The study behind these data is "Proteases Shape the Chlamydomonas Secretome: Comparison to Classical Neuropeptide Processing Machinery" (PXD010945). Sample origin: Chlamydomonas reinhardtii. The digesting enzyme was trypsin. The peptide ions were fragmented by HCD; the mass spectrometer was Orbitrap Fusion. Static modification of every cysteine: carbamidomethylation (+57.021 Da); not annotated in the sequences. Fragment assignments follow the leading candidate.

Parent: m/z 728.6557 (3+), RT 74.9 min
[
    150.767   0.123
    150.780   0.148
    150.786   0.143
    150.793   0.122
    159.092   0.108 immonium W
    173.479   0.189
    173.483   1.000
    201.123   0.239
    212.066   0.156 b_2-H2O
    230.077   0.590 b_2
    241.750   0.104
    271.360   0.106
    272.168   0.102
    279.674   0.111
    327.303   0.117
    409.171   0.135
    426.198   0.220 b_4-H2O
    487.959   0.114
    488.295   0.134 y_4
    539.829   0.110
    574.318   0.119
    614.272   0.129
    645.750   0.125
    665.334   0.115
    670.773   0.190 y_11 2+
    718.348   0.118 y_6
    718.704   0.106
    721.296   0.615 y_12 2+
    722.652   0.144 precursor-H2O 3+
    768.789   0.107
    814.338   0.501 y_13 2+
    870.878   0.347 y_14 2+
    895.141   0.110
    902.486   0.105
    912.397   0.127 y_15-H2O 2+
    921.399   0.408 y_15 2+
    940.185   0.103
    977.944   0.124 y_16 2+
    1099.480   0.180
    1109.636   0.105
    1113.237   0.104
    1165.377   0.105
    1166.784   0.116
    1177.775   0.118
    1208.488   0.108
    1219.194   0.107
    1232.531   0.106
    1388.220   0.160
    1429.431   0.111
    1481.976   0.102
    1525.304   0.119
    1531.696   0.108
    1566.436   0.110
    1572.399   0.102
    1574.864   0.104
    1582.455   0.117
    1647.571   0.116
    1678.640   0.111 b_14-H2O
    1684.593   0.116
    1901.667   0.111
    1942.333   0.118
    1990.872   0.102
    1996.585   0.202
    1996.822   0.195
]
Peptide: DNLTLWTSEM(diox)QDDDKNRA
ID confidence: 0.40
Alternative assignments: anything else [0.60]